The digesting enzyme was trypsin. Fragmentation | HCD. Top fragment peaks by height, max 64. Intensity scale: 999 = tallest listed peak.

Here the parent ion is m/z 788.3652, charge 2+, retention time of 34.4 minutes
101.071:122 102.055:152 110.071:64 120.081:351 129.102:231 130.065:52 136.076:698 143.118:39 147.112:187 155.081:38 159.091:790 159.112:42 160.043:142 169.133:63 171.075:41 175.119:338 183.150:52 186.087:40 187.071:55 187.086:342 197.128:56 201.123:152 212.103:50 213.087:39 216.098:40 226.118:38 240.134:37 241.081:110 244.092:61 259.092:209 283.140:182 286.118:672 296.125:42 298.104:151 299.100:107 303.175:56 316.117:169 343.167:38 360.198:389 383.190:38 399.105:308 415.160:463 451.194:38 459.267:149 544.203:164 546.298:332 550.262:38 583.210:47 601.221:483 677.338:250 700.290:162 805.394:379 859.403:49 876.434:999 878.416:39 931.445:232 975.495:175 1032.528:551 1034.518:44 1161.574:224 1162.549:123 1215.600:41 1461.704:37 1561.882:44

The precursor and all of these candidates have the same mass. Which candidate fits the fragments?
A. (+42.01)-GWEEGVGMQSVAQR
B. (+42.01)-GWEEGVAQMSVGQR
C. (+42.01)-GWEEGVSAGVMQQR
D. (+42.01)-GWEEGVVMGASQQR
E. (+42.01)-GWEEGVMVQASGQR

(+42.01)-GWEEGVAQMSVGQR, choice B.

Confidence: 0.99
Assignments:
101.07  imm Q
102.06  imm E
159.09  imm W
175.12  y1
186.09  int(GQ)
187.07  int(EG)
241.08  int(EE-H2O)
259.09  int(EE)
286.12  b2
303.18  y2
360.20  y3
415.16  b3
459.27  y4
544.20  b4
546.30  y5
583.21  b5-H2O
601.22  b5
677.34  y6
700.29  b6
805.39  y7
859.40  y8-NH3
876.43  y8
975.50  y9
1032.53  y10
1161.57  y11